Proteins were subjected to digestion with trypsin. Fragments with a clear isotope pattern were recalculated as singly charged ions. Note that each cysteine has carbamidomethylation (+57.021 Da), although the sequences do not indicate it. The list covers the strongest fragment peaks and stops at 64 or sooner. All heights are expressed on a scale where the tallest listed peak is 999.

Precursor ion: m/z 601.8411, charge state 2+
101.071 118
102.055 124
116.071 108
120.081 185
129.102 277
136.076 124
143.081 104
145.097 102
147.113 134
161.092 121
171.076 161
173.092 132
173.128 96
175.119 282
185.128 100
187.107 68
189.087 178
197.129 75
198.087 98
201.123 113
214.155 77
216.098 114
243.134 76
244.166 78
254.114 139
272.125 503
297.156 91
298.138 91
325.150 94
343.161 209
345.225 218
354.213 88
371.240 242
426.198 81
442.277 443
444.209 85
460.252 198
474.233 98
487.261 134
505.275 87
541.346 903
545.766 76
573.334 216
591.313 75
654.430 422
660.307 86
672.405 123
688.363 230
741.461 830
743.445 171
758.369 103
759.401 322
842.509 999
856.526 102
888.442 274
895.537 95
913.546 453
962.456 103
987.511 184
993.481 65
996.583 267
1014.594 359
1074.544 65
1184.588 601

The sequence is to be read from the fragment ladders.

Neutral mass 1201.668 Da (precursor m/z 601.8411, 2+).

y series, read from the C-terminus, beginning at water plus a proton (19.018):
y1 175.119: +156.101 = R
y3 371.240: +196.121 = a gap that could be P + V
y4 442.277: +71.037 = A
y5 541.346: +99.069 = V
y6 654.430: +113.084 = L/I
y7 741.461: +87.031 = S
y8 842.509: +101.048 = T
y9 913.546: +71.037 = A
y10 1014.594: +101.048 = T
Delta mass, final y ion to intact peptide (MH+): 188.08 = a gap that could be G + M, or S + T

Together the steps give <gap 188.08>TATSLVA<gap 196.121>R, with each open stretch written as its mass. Leu and Ile weigh the same, so both are written L.

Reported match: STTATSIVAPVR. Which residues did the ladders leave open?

188.08: ST, 188.080 by calculation
196.121: PV, 196.121 by calculation
Whole peptide: calculated 1201.667 Da, measured 1201.668.

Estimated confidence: 0.99
Fragment ions: 842.509 y8; 541.346 y5; 741.461 y7; 272.125 b3-H2O; 913.546 y9; 442.277 y4; 654.430 y6; 1014.594 y10; 175.119 y1; 996.583 y10-H2O; 371.240 y3; 343.161 b4-H2O; 189.087 b2; 171.076 b2-H2O; 173.092 internal TA; 161.092 a2; 201.123 internal SI; 145.097 internal TA-CO; 173.128 internal SI-CO; 895.537 y9-H2O; 354.213 y3-NH3; 444.209 b5-H2O; 197.129 internal PV